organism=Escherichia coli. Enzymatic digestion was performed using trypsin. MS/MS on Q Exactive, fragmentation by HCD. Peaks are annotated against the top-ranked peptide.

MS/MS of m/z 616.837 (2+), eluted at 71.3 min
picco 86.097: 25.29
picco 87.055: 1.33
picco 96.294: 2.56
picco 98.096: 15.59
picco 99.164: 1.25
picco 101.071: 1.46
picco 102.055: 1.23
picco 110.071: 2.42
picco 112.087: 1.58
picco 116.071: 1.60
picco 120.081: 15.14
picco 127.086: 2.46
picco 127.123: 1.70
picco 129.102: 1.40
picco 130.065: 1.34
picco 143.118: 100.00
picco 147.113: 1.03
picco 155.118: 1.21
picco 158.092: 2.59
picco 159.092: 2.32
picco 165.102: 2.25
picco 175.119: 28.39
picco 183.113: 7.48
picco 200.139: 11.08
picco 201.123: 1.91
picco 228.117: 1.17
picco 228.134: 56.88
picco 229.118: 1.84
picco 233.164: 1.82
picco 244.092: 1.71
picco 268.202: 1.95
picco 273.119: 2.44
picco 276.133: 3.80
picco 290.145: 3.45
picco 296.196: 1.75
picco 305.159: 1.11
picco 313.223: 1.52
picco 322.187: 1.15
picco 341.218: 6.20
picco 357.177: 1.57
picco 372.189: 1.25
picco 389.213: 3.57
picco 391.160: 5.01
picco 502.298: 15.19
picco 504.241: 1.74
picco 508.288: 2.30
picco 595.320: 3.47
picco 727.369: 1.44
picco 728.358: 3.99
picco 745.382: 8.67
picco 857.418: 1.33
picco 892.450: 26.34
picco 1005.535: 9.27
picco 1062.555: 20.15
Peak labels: 175.119 is y1 | 290.145 is y2 | 389.213 is y3 | 502.298 is y4 | 745.382 is y6 | 892.450 is y7 | 1005.535 is y8 | 1062.555 is y9 | 228.134 is b2 | 341.218 is b3 | 158.092 is y1-NH3 | 273.119 is y2-NH3 | 372.189 is y3-NH3 | 727.369 is y6-H2O | 728.358 is y6-NH3 | 143.118 is a1 | 200.139 is a2 | 313.223 is a3 | 201.123 is internal DL-CO | 229.118 is internal DL | 244.092 is internal QD | 276.133 is internal FQ | 357.177 is internal QDL | 391.160 is internal FQD | 504.241 is internal IFQD | 86.097 is imm. L/I | 101.071 is imm. Q | 112.087 is imm. R-NH3 | 120.081 is imm. F
Peptide: [+57.0215]-IGIFQDLVDR - 0.90
Calculated mass: 1231.6561 Da | Matched intensity: 85% | Bonds covered: 8 of 9 | Organism: Escherichia coli | Order not fixed by the main ion series: Q5-D6